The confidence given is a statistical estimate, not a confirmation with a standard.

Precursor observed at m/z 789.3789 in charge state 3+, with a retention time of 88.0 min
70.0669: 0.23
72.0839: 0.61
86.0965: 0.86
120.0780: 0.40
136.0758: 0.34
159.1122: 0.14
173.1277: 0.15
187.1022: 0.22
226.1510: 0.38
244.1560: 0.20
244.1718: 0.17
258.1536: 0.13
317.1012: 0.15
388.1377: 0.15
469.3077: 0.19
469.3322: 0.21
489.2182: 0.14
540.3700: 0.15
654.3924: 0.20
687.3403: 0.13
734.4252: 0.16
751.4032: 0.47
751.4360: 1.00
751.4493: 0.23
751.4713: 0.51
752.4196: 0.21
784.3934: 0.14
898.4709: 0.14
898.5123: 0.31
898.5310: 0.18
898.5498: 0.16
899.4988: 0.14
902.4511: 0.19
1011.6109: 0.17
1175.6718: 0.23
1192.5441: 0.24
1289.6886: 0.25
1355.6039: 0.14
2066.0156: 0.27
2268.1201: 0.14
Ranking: {"VSLGFSNDAWDYLFPNAPKPK": "99%"}
Elemental formula: C112H160N26O31
Backbone bonds with an ion: 10 of 20
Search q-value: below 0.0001
Organism: Limosilactobacillus reuteri
Observed mass: 2365.115 Da
Matched peaks:
y2+	244.1718
y4+	469.3077
y5+	540.3700
y6+	654.3924
y7+	751.4493
y8+	898.5123
y9+	1011.6109
y11+	1289.6886
b2+	187.1022
b11+	1192.5441
b12+	1355.6039
y7-NH3+	734.4252
b7-H2O+	687.3403
a2+	159.1122
Imm-P	70.0669
Imm-L/I	86.0965
Imm-F	120.0780
Imm-Y	136.0758

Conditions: Sample conditions: organism: Lactobacillus reuteri; strain: ATCC 23272; material: cell pellet; time: 60 h growth; medium: MRS broth, anaerobic. Protein digestion was performed with trypsin. Tandem mass spectra were obtained on TripleTOF 5600.